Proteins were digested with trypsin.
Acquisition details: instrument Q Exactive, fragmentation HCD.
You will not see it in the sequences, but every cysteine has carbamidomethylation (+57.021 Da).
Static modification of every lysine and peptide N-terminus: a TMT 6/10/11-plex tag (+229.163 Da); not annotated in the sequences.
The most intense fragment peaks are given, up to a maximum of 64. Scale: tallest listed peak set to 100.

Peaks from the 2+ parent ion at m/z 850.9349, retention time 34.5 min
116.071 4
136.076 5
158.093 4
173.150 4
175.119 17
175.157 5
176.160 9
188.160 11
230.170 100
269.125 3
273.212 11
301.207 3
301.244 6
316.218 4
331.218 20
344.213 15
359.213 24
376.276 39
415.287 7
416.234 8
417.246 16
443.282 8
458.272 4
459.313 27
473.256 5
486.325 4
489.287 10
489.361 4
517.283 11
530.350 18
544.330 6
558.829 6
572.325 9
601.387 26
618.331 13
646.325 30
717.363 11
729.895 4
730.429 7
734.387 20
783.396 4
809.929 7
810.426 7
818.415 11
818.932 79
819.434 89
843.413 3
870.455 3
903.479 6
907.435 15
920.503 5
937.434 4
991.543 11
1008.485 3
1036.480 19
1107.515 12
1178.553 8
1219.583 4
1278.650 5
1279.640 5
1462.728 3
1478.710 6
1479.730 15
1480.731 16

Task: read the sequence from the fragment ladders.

Precursor record: m/z 850.9349 | charge 2+ | neutral mass 1699.855 Da.

b ions read from the N-terminal end; the starting point is a proton (1.007):
b1 359.213: +358.206 = E with the terminal +229.16
b2 416.234: +57.021 = G
b3 517.283: +101.049 = T
b4 646.325: +129.042 = E
b5 717.363: +71.038 = A
b6 907.435: +190.072 = W(+3.99)
b7 1036.480: +129.045 = E
b8 1107.515: +71.035 = A
b9 1178.553: +71.038 = A
Last b ion to whole peptide (MH+, less water): 504.30 = a gap (could be K(+229.16) + M(+15.99), in either order)

That gives EGTEAW(kyn)EAA[gap 504.30]; these steps do not settle the rest.

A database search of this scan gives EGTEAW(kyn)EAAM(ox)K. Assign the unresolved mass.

M(ox)K(tmt) weighs 504.293, for the gap of 504.30.
Peptide mass: 1699.849 Da (calculated).

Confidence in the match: 0.90
Peak identities: 230.170 (intact tag), 819.434 (precursor-CH4SO++ 13C), 818.932 (precursor-CH4SO++), 376.276 (y1), 646.325 (b4), 459.313 (y2-CH4SO), 601.387 (y4-CH4SO), 359.213 (b1), 331.218 (a1), 1036.480 (b7), 530.350 (y3-CH4SO), 907.435 (b6), 618.331 (a4), 1107.515 (b8), 991.543 (y7-CH4SO), 717.363 (b5), 517.283 (b3), 489.287 (a3), 416.234 (b2), 1178.553 (b9), 730.429 (y5-CH4SO), 920.503 (y6-CH4SO), 1278.650 (y10-CH4SO), 1008.485 (a7)